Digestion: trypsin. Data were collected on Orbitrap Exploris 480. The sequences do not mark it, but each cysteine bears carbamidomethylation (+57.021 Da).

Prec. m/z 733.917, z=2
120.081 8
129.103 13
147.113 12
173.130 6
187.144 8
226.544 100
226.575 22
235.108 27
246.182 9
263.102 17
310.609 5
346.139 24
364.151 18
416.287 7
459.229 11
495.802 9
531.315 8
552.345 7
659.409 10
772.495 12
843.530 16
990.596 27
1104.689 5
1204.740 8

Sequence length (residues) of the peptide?
13 residues long.

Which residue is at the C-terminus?
The residue is lysine (K).

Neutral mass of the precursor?
The m/z less the proton mass (1.00728), all multiplied by 2, is 1465.819 Da.

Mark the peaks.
{"y1 +K": 147.113, "y2 +V": 246.182, "y4 +GI": 416.287, "y5 +D": 531.315, "y6 +K": 659.409, "y7 +L": 772.495, "y8 +A": 843.530, "y9 +F": 990.596, "y9++": 495.802, "y10++ +L": 552.345, "y11 +T": 1204.740, "b2 +DF": 263.102, "b3 +T": 364.151, "y1-H2O": 129.103, "b3-H2O": 346.139, "b4-H2O": 459.229, "a2": 235.108, "imm F": 120.081}

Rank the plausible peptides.
DFTLFALKDGIVK
How sure: 99%

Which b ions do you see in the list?
b2 and b3.